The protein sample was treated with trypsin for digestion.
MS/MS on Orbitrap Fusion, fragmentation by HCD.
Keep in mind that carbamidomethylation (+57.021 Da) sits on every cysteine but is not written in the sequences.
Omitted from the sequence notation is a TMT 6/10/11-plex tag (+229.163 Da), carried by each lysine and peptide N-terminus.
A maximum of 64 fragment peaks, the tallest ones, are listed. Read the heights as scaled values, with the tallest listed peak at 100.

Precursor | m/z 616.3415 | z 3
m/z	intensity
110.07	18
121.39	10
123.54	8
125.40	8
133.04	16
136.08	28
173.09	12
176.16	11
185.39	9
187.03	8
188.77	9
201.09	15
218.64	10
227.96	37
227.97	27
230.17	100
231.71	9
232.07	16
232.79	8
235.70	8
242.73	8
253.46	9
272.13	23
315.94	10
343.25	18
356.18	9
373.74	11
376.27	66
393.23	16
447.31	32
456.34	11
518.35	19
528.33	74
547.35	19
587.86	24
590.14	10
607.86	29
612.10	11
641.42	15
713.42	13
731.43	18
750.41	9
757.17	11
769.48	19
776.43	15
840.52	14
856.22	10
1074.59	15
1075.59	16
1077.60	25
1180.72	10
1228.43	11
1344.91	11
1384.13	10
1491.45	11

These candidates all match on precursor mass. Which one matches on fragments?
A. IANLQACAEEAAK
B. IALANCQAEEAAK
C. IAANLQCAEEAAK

Which one? A, IANLQACAEEAAK. b and y ions matched in the spectrum: 9 for A, 5 for B and 6 for C.

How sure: 99%
Fragment ions:
m/z 376.27: y1
m/z 447.31: y2
m/z 518.35: y3
m/z 776.43: y5
m/z 343.25: b1
m/z 528.33: b3
m/z 641.42: b4
m/z 769.48: b5
m/z 840.52: b6
m/z 133.04: imm(C(cam))
m/z 230.17: cleaved tag